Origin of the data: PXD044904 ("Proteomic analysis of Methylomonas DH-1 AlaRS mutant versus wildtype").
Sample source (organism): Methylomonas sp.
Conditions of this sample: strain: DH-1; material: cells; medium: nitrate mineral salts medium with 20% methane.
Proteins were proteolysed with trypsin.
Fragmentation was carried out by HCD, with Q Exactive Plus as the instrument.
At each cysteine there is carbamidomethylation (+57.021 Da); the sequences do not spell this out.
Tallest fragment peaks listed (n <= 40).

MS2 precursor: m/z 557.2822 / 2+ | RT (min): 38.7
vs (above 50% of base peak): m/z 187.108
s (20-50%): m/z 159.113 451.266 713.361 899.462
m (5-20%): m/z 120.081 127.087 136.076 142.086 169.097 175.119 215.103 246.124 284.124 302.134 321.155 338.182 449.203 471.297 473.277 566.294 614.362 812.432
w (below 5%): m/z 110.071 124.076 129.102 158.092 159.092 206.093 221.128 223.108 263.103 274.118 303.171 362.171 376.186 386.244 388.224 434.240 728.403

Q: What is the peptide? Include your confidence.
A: DVSVFDIYR
Conf.: high

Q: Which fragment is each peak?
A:
* 175.119 = y1
* 338.182 = y2
* 451.266 = y3
* 566.294 = y4
* 713.361 = y5
* 812.432 = y6
* 899.462 = y7
* 215.103 = b2
* 302.134 = b3
* 158.092 = y1-NH3
* 321.155 = y2-NH3
* 434.240 = y3-NH3
* 284.124 = b3-H2O
* 187.108 = a2
* 263.103 = internal FD
* 362.171 = internal VFD
* 376.186 = internal FDI
* 449.203 = internal SVFD
* 120.081 = imm. F
* 136.076 = imm. Y

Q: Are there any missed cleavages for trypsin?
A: Count: 0.

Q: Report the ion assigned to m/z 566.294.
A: Identity of m/z 566.294: y4 - the last 4 residues (DIYR), charge 1+.

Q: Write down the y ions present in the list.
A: y1, y2, y3, y4, y5, y6 and y7.

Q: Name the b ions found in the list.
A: b2 and b3.